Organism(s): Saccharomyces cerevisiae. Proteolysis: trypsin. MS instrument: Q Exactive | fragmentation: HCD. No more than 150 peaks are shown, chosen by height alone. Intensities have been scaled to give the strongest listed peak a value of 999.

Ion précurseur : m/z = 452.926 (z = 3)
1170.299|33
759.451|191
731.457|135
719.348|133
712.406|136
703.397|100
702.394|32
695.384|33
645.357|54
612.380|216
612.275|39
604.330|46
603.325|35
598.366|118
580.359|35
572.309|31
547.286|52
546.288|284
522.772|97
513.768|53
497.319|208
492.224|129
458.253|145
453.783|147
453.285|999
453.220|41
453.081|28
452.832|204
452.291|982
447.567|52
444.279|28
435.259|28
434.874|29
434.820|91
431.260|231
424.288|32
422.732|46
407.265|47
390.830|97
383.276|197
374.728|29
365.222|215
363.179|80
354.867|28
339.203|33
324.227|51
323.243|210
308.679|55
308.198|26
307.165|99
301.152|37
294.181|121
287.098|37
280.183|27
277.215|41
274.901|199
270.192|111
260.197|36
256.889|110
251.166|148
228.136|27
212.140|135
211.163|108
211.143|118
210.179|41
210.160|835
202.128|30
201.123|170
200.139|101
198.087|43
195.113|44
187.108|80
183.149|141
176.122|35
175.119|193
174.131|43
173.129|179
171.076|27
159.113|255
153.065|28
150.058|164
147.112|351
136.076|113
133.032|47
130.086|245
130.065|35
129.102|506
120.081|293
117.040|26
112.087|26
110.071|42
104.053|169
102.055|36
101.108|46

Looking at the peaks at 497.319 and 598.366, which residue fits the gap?
Gap 101.047: threonine (T), residue mass 101.048.

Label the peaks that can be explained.
y1	147.112
y2	260.197
y4	431.260
y5	546.288
y6	645.357
b2	270.192
b3	383.276
b4	497.319
b5	598.366
b6	712.406
y1-H2O	129.102
y1-NH3	130.086
b5-H2O	580.359
b6-NH3	695.384
int(DGN)	287.098
imm K	101.108
imm R-NH3	112.087
y5 M+1	547.286

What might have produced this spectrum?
{"RLLNTNVDGNIK": "99%"}